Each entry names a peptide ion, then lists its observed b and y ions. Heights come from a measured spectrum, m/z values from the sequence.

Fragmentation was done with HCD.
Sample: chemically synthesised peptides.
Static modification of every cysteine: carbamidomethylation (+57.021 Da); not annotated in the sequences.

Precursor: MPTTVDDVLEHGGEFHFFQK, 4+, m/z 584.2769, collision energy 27
147.113 / 7 y1
229.101 / 14 b2
275.171 / 3 y2
285.158 / 1 y4 2+
330.148 / 10 b3
353.687 / 6 y5 2+
411.865 / 10 y10 3+
422.240 / 8 y3
427.221 / 24 y6 2+
431.196 / 3 b4
454.879 / 6 y11 3+
492.574 / 8 y12 3+
520.253 / 1 y8 2+
525.597 / 21 y13 3+
530.264 / 3 b5
548.764 / 17 y9 2+
563.939 / 9 y14 3+
569.308 / 16 y4
589.267 / 5 b16 3+
602.281 / 20 y15 3+
617.294 / 32 y10 2+
619.790 / 2 b11 2+
635.304 / 27 y16 3+
638.289 / 2 b17 3+
645.291 / 4 b6
648.300 / 1 b12 2+
668.987 / 22 y17 3+
676.811 / 1 b13 2+
681.815 / 17 y11 2+
687.312 / 2 b18 3+
702.669 / 27 y18 3+
729.998 / 6 b19 3+
735.020 / 100 y19 3+
738.357 / 20 y12 2+
741.332 / 9 b14 2+
760.318 / 12 b7
787.891 / 7 y13 2+
814.867 / 4 b15 2+
845.405 / 9 y14 2+
853.436 / 1 y6
859.387 / 6 b8
883.396 / 1 b16 2+
902.918 / 41 y15 2+
952.452 / 29 y16 2+
972.471 / 2 b9
1002.976 / 20 y17 2+
1039.500 / 1 y8
1053.500 / 8 y18 2+
1096.521 / 6 y9
1101.513 / 1 b10
1233.580 / 3 y10

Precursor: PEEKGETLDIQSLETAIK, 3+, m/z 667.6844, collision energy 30
147.113 / 33 y1
227.103 / 17 b2
260.197 / 9 y2
356.145 / 8 b3
432.282 / 19 y4
442.722 / 9 b8 2+
484.240 / 12 b4
500.235 / 100 b9 2+
501.795 / 7 y9 2+
556.777 / 18 b10 2+
561.324 / 22 y5
620.806 / 11 b11 2+
670.304 / 9 b6
674.408 / 28 y6
761.440 / 96 y7
771.352 / 15 b7
884.436 / 13 b8
889.499 / 57 y8
999.463 / 52 b9
1002.583 / 17 y9
1112.547 / 14 b10
1117.610 / 15 y10

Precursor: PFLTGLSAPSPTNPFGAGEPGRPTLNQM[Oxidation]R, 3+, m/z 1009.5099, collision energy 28
175.119 / 2 y1
245.128 / 36 b2
358.213 / 24 b3
438.224 / 1 y7 2+
459.260 / 13 b4
516.274 / 14 y8 2+
516.282 / 14 b5
593.311 / 6 y10 2+
629.366 / 20 b6
686.344 / 3 y12 2+
716.398 / 9 b7
721.862 / 1 y13 2+
750.373 / 1 y14 2+
787.435 / 15 b8
823.907 / 1 y15 2+
872.433 / 6 y16 2+
875.440 / 1 y7
929.455 / 1 y17 2+
971.520 / 1 b10
1028.505 / 7 y19 2+
1072.021 / 4 y20 2+
1088.563 / 36 y9
1120.547 / 100 y21 2+
1125.071 / 4 b23 2+
1156.066 / 22 y22 2+
1185.616 / 2 y10
1199.582 / 34 y23 2+
1256.124 / 6 y24 2+
1283.663 / 1 b13
1284.635 / 13 y25 2+
1335.159 / 11 y26 2+
1391.701 / 4 y27 2+
1465.235 / 1 y28 2+

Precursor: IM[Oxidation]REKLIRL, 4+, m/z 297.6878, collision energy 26
132.102 / 1 y1
201.147 / 2 y3 2+
257.689 / 7 y4 2+
288.203 / 40 y2
309.875 / 4 y7 3+
321.737 / 1 y5 2+
337.686 / 7 b5 2+
352.883 / 4 b8 3+
358.887 / 55 y8 3+
394.228 / 1 b6 2+
401.287 / 100 y3
464.309 / 3 y7 2+
514.371 / 46 y4
642.466 / 1 y5
674.365 / 2 b5

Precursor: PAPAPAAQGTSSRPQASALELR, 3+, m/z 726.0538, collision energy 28
169.097 / 61 b2
175.119 / 2 y1
266.150 / 13 b3
288.203 / 14 y2
337.187 / 34 b4
434.240 / 1 b5
492.777 / 1 y9 2+
505.277 / 1 b6
570.828 / 1 y10 2+
576.314 / 2 b7
596.807 / 1 b13 2+
657.860 / 3 y12 2+
688.399 / 1 y6
704.373 / 1 b8
708.384 / 4 y13 2+
709.363 / 1 b15 2+
736.894 / 20 y14 2+
800.924 / 15 y15 2+
836.442 / 16 y16 2+
862.442 / 1 b10
871.961 / 10 y17 2+
920.487 / 100 y18 2+
944.979 / 2 b20 2+
956.006 / 14 y19 2+
984.547 / 2 y9
1004.532 / 50 y20 2+
1040.051 / 5 y21 2+

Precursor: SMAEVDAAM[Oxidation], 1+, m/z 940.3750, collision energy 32
166.053 / 100 y1
219.080 / 50 b2
237.090 / 83 y2
290.117 / 79 b3
308.127 / 20 y3
419.159 / 98 b4
423.154 / 27 y4
518.228 / 17 b5
522.223 / 13 y5
633.255 / 26 b6
704.292 / 10 b7

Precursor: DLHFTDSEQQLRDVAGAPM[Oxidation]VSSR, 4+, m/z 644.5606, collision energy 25
175.119 / 1 y1
224.629 / 1 y4 2+
229.118 / 1 b2
262.151 / 1 y2
298.147 / 1 y5 2+
346.673 / 100 y6 2+
349.183 / 6 y3
366.177 / 3 b3
382.192 / 3 y7 2+
410.703 / 1 y8 2+
446.221 / 1 y9 2+
448.251 / 9 y4
473.201 / 1 b8 2+
513.246 / 1 b4
529.246 / 1 b13 3+
537.230 / 1 b9 2+
544.283 / 1 y15 3+
553.269 / 2 y11 2+
562.269 / 2 b14 3+
585.948 / 1 b15 3+
595.287 / 6 y5
604.955 / 2 b16 3+
614.293 / 1 b5
657.802 / 1 b11 2+
687.862 / 1 y13 2+
692.340 / 20 y6
729.320 / 2 b6
735.852 / 1 b12 2+
751.891 / 1 y14 2+
763.377 / 1 y7
793.366 / 7 b13 2+
815.920 / 1 y15 2+
820.398 / 2 y8
842.900 / 9 b14 2+
878.418 / 6 b15 2+
891.435 / 1 y9
906.929 / 25 b16 2+
942.448 / 28 b17 2+
945.395 / 1 b8
1064.492 / 1 b19 2+

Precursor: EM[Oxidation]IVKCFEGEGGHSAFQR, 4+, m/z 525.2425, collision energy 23
175.119 / 1 y1
277.085 / 5 b2
303.178 / 1 y2
349.165 / 2 y10 3+
390.169 / 2 b3
392.179 / 1 y11 3+
401.701 / 1 y7 2+
430.212 / 17 y8 2+
441.202 / 3 y12 3+
450.246 / 3 y3
462.720 / 1 b7 2+
489.238 / 2 b4
494.546 / 5 y13 3+
494.733 / 6 y9 2+
497.552 / 1 b13 3+
523.244 / 100 y10 2+
527.241 / 1 b8 2+
537.244 / 64 y14 3+
570.267 / 40 y15 3+
587.765 / 30 y11 2+
607.962 / 53 y16 3+
656.973 / 3 y17 3+
661.300 / 9 y12 2+
741.315 / 8 y13 2+
802.395 / 1 y7
805.362 / 3 y14 2+